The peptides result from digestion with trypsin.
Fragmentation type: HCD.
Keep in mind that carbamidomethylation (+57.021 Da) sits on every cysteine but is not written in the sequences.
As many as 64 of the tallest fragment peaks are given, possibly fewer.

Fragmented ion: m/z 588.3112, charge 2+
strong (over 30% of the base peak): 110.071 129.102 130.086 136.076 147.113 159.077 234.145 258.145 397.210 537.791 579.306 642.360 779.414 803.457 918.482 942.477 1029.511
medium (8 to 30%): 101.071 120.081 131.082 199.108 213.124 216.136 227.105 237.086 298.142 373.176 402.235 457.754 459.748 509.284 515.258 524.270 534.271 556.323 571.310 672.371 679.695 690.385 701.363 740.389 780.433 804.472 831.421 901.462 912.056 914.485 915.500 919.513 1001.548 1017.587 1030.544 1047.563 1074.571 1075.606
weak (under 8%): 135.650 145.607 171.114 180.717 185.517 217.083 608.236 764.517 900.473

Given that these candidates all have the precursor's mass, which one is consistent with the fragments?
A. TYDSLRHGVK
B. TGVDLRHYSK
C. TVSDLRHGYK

B, sequence TGVDLRHYSK. Matched ions (b and y): 5 for A, 19 for B and 6 for C.

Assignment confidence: firm
Fragment ions: 110.071 [Imm-H], 129.102 [y1-H2O], 130.086 [y1-NH3], 131.082 [a2], 136.076 [Imm-Y], 147.113 [y1], 159.077 [b2], 216.136 [y2-H2O], 234.145 [y2], 258.145 [b3], 373.176 [b4], 397.210 [y3], 402.235 [y6++], 459.748 [y7++], 509.284 [y8++], 515.258 [b9++], 534.271 [y4], 537.791 [y9++], 579.306 [precursor-H2O++], 642.360 [b6], 779.414 [b7], 803.457 [y6], 900.473 [y7-H2O], 901.462 [y7-NH3], 914.485 [a8], 918.482 [y7], 942.477 [b8], 1029.511 [b9], 1074.571 [y9]